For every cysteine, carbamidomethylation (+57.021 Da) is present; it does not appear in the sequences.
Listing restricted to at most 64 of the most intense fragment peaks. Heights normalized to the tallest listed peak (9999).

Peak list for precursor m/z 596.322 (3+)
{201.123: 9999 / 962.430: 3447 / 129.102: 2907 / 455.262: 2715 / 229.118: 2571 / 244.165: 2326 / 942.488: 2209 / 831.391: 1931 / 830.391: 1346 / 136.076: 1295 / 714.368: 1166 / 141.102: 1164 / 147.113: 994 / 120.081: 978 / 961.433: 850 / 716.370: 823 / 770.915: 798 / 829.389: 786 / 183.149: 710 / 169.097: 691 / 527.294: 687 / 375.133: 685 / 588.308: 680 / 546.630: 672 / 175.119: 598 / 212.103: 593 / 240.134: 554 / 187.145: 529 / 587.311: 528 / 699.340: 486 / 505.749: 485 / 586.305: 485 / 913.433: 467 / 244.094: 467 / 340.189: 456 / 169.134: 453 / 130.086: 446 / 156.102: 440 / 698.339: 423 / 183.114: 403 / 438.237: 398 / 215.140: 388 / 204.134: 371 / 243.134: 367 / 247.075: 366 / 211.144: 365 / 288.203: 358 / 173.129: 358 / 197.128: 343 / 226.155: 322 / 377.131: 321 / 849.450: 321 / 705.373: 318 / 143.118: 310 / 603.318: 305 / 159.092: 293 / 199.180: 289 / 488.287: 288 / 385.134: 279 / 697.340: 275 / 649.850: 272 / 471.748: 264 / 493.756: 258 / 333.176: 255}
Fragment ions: -
Putative peptide: unassigned
Neutral mass: 1785.944 Da

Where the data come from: The proteins were cleaved with trypsin. Tandem mass spectra were obtained on Orbitrap Exploris 480 by means of HCD fragmentation.